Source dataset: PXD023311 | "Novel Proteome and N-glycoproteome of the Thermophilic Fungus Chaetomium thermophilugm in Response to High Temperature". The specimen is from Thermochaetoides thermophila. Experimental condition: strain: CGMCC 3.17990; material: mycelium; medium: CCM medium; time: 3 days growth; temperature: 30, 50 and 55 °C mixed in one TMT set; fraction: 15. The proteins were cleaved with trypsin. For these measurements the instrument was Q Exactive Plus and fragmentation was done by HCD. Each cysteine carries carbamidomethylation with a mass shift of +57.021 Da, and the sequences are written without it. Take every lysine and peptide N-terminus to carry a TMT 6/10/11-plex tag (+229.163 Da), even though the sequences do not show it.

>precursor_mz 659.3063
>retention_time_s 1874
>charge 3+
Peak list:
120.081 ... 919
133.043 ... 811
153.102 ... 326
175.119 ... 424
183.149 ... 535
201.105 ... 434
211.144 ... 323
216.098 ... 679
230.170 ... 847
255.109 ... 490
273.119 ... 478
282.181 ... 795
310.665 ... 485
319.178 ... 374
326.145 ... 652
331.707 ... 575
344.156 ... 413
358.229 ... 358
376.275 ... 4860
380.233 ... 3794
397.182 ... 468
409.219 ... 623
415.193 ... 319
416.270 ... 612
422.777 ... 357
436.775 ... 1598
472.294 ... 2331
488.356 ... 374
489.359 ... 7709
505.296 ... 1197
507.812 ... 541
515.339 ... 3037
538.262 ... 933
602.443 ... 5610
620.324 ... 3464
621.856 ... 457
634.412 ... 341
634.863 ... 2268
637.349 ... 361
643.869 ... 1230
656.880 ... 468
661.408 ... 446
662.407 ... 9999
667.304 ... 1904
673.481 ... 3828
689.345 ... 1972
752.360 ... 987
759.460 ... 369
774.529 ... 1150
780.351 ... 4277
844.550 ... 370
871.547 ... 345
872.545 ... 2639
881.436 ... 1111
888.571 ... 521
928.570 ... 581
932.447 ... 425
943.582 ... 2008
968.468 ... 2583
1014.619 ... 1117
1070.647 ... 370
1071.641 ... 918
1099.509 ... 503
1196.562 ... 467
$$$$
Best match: AGFDCPMSTLEESFR
How sure: firm, 99%
Not ruled out: none
PTMs: only the fixed ones
Elemental formula: C82[13C]4H131N20[15N]O28S2
Matched intensity: 23%
Measured neutral mass: 1974.897 Da
Residues the ladder does not order: A1-G2, T9-L10, S13-F14
Labelled peaks: {"imm F": 120.08, "imm C(cam)": 133.04, "y_1": 175.12, "cleaved tag": 230.17, "b_2": 358.23, "y_3": 409.22, "b_3": 505.30, "y_4": 538.26, "b_4": 620.32, "y_5": 667.30, "a_5": 752.36, "b_5": 780.35, "y_7": 881.44, "y_8": 968.47, "y_9": 1099.51, "y_10": 1196.56}